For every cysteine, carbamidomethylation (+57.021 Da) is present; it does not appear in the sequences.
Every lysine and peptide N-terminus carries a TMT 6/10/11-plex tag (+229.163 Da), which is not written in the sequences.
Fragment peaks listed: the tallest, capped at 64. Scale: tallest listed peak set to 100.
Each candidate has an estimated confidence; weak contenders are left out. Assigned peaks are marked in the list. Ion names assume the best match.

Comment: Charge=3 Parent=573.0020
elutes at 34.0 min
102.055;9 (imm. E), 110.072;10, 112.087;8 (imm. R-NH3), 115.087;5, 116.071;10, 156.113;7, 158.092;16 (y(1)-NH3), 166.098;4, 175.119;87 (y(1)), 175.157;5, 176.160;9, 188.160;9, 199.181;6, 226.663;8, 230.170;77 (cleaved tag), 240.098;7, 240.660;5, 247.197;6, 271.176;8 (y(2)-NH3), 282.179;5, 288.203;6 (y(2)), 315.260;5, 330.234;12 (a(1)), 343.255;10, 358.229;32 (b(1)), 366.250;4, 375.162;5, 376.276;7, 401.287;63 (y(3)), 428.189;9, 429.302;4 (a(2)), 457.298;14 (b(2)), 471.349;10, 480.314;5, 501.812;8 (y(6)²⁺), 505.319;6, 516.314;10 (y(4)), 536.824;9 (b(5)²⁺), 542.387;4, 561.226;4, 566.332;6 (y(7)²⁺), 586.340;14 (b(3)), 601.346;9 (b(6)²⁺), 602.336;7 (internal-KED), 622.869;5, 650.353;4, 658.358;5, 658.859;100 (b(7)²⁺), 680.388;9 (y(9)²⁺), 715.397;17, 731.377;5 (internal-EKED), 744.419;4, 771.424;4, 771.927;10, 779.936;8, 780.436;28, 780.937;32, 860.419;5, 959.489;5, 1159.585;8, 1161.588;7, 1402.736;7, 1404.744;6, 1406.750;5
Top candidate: QVEEKEDLLR, near certain, 99%
Modified residues: only the fixed ones
Formula: C69[13C]8H131N17[15N]2O24
Monoisotopic mass: 1715.9823 Da
Error: +1.1 ppm
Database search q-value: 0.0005
Source protein: Swi5-dependent recombination DNA repair protein 1 homolog (Sfr1, Q8BP27)
Measured neutral mass: 1715.984 Da

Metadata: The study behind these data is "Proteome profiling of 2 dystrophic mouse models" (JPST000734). In terms of species, the sample is from Mus musculus. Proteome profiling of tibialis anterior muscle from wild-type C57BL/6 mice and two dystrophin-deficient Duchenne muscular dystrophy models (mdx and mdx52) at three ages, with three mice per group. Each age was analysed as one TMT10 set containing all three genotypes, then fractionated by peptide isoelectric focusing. Experimental condition: strain: C57BL/6 background; material: tibialis anterior muscle; health: mixed: healthy and Duchenne muscular dystrophy models; multiplexed genotypes: wild type, mdx, mdx52 (3 mice each); fraction: IEF fraction 45. Cleaved with trypsin. For these measurements the instrument was Q Exactive and fragmentation was done by HCD.